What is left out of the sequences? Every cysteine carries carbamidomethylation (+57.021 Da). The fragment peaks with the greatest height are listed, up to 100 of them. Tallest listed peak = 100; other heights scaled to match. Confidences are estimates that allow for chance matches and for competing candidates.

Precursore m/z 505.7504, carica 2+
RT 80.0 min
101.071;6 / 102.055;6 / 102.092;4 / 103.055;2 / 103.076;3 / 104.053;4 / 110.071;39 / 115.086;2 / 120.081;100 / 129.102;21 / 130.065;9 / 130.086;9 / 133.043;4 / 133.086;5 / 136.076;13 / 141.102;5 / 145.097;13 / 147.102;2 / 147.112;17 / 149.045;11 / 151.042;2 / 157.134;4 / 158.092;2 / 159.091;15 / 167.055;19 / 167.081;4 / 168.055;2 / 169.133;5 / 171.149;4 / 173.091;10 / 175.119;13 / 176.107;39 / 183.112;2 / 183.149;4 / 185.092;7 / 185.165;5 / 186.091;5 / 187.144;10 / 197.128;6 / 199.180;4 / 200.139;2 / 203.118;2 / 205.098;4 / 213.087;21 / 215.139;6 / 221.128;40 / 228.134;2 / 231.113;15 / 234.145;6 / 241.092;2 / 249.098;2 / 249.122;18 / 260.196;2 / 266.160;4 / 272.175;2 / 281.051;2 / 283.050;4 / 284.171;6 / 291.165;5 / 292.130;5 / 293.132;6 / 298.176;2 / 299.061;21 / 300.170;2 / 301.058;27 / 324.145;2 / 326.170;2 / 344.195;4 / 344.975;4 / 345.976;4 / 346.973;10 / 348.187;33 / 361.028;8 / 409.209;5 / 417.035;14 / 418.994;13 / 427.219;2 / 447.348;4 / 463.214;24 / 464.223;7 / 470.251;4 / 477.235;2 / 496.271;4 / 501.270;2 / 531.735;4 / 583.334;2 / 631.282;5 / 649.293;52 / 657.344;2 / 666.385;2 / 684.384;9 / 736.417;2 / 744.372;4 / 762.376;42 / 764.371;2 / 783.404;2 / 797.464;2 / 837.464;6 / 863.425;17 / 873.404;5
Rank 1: FTIWDGGSK - 99%
Formula: C47H67N11O14
Share of listed intensity explained: 48%
Bonds covered: 8 of 8
Organism: Homo sapiens
Precursor neutral mass: 1009.486 Da
Residues whose order the peaks leave open: none
What each peak is:
mz,ion
120.081,imm F
129.102,y1-H2O
130.086,y1-NH3
147.112,y1
159.091,imm W
187.144,int TI-CO
197.128,int TI-H2O
215.139,int TI
221.128,a2
231.113,b2-H2O
234.145,y2
249.122,b2
272.175,int IW-CO
291.165,y3
300.170,int IW
344.195,b3-H2O
348.187,y4
463.214,y5
631.282,y6-H2O
649.293,y6
744.372,y7-H2O
762.376,y7
863.425,y8

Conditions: The biological source of the sample is Homo sapiens. Conditions of this sample: material: ejaculated spermatozoa. Cleaved with trypsin. Peptides were fragmented with HCD.